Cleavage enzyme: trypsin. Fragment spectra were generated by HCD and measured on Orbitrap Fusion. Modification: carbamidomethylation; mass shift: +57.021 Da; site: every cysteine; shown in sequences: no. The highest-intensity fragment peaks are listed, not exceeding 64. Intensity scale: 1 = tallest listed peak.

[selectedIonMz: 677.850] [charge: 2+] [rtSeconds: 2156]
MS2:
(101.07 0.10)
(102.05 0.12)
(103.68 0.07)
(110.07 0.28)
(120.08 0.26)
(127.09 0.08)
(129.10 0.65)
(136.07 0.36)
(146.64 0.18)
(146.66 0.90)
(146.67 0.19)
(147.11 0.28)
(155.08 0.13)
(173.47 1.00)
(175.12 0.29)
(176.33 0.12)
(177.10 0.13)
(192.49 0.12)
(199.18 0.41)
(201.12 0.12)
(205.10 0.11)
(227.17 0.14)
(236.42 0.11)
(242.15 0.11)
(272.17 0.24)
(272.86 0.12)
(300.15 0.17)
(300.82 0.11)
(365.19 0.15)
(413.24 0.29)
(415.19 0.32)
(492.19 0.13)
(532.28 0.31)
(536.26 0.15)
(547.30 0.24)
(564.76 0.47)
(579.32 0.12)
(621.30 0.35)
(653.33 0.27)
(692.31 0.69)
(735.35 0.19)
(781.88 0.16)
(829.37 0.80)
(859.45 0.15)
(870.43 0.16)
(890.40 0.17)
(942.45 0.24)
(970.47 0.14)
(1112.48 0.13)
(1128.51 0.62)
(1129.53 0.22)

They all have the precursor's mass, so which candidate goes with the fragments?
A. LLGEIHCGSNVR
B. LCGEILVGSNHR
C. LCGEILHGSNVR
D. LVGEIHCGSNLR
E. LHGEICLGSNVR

A, which is LLGEIHCGSNVR.

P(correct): 0.99
Peak assignments: 175.12 y1 +R, 532.28 y5, 692.31 y6 +C, 829.37 y7 +H, 415.19 y7^2, 942.45 y8 +I, 1128.51 y10 +GE, 564.76 y10^2, 621.30 y11^2 +L, 227.17 b2 +LL, 413.24 b4 +GE, 199.18 a2, 300.15 int(LGE), 102.05 imm. E, 110.07 imm. H